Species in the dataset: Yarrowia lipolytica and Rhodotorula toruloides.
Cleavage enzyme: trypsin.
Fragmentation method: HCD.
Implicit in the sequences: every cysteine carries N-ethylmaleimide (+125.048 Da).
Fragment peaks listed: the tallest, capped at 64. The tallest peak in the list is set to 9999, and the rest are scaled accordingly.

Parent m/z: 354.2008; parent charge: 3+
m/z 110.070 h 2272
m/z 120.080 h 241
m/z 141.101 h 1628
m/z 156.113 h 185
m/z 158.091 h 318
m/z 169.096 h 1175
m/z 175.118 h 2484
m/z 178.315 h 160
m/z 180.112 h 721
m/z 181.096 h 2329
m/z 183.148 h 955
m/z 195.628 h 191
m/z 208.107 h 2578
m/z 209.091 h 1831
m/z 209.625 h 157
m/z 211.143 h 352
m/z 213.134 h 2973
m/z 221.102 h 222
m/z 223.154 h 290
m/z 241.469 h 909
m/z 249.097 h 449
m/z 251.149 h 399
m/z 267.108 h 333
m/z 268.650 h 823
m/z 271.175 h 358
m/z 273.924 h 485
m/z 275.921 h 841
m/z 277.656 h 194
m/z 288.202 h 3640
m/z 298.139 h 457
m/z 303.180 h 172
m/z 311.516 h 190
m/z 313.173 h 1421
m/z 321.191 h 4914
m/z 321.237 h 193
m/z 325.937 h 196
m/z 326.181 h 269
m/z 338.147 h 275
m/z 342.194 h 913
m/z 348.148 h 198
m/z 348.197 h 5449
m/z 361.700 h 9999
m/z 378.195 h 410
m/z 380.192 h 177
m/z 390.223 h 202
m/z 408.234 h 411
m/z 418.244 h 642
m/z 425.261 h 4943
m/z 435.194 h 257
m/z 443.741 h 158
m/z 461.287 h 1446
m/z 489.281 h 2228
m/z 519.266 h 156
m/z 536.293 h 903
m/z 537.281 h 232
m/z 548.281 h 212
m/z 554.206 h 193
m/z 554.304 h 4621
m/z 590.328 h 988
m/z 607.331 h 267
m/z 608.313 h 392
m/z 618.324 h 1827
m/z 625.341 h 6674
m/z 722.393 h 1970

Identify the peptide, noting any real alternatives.
QPLPAEHLR
Match probability: 99%

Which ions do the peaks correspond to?
110.070	immonium H
141.101	internal PA-CO
158.091	y1-NH3
169.096	internal PA
175.118	y1
183.148	internal PL-CO
208.107	b2-H2O
209.091	b2-NH3
211.143	internal PL
213.134	y3++
223.154	internal HL-CO
241.469	y6+++
249.097	internal EH-H2O
251.149	internal HL
267.108	internal EH
268.650	y4-H2O++
271.175	y2-NH3
277.656	y4++
288.202	y2
298.139	internal PAE
311.516	y8+++
313.173	y5++
321.191	b3-H2O
338.147	internal AEH
348.197	precursor-H2O+++
361.700	y6++
378.195	b7-H2O++
380.192	internal EHL
408.234	y3-NH3
418.244	y7++
425.261	y3
435.194	internal PAEH
443.741	b8++
489.281	b5-H2O
536.293	y4-H2O
537.281	y4-NH3
548.281	internal PAEHL
554.304	y4
607.331	y5-H2O
608.313	y5-NH3
618.324	b6-H2O
625.341	y5
722.393	y6